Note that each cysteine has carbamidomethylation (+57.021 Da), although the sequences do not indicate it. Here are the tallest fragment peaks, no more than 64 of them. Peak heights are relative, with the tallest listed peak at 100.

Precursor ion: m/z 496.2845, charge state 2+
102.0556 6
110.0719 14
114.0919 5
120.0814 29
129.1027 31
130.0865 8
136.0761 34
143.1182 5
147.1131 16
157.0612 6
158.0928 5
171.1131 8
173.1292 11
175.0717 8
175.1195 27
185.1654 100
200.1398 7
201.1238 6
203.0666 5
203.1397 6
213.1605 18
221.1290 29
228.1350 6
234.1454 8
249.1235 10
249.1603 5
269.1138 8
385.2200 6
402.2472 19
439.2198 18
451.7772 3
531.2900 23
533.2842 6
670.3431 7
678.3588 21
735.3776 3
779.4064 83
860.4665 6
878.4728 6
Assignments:
175.1195 y1 +R
402.2472 y3 +NI
531.2900 y4 +E
678.3588 y5 +F
779.4064 y6 +T
878.4728 y7 +V
213.1605 b2 +LV
158.0928 y1-NH3
385.2200 y3-NH3
860.4665 y7-H2O
185.1654 a2
173.1292 VT-CO internal
200.1398 NI-CO internal
201.1238 VT internal
221.1290 TF-CO internal
228.1350 NI internal
249.1235 TF internal
102.0556 E immonium
120.0814 F immonium
Likeliest peptide: LVTFENIR
Estimated confidence: 99%
Calculated mass: 990.5498 Da | Precursor error: +4.7 ppm | Bonds covered: 6 of 7 | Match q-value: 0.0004 | Source protein: Protein transport protein Sec31A (SEC31A, F6Q3I9) | Position in protein: 404-411 | Neutral mass: 990.554 Da

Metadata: The sample analysed here came from Equus caballus. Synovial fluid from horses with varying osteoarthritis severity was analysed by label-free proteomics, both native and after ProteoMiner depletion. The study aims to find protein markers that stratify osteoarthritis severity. Experimental condition: material: synovial fluid; extract: ProteoMiner depleted. Proteolysis was carried out with trypsin. Instrument | Q Exactive.